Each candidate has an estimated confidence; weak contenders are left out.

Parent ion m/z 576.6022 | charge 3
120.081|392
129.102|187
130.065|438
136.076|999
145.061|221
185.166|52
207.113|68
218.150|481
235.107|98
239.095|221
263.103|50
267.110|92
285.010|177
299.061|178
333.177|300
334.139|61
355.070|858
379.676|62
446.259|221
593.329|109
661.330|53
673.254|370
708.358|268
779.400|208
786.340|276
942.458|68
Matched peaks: 218.150: y2 +AK | 333.177: y3 +D | 446.259: y4 +I | 593.329: y5 +F | 708.358: y6 +D | 779.400: y7 +A | 942.458: y8 +Y | 661.330: y11^2 +HEI | 145.061: b2 +SG | 673.254: b6 | 786.340: b7 +I | 129.102: y1-H2O | 207.113: internal YA-CO | 235.107: internal YA | 263.103: internal DF | 267.110: internal HE | 334.139: internal ADF | 120.081: immonium F | 136.076: immonium Y
Sequences that fit:
#1 SGDFHEIYADFIDAK (high, 99%)
Formula: C79H110N18O26; Error: +0.5 ppm; Bond coverage: 10 of 14; Source protein: Glutamate synthase (NADPH) small chain GltD (gltD, A0A0H3CCY2); Residues: 25-39; Taxon: Caulobacter vibrioides; Measured neutral mass: 1726.785 Da; Order not fixed by the main ion series: S1-G2, D3-F4, H5-E6, A14-K15

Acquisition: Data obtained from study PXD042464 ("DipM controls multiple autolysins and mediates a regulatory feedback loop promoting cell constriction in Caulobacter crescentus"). The sample analysed here came from Caulobacter vibrioides. The study maps protein interaction partners of the cell-division regulator DipM and its autolysin targets in Caulobacter crescentus by crosslinking co-immunoprecipitation and mass spectrometry. These runs belong to the SdpA-FLAG bait experiment, in which the FLAG-tagged lytic transglycosylase SdpA is compared with an untagged SdpA control strain. Proteins were subjected to digestion with trypsin. Instrument used: Q Exactive Plus. Fragmentation used: HCD.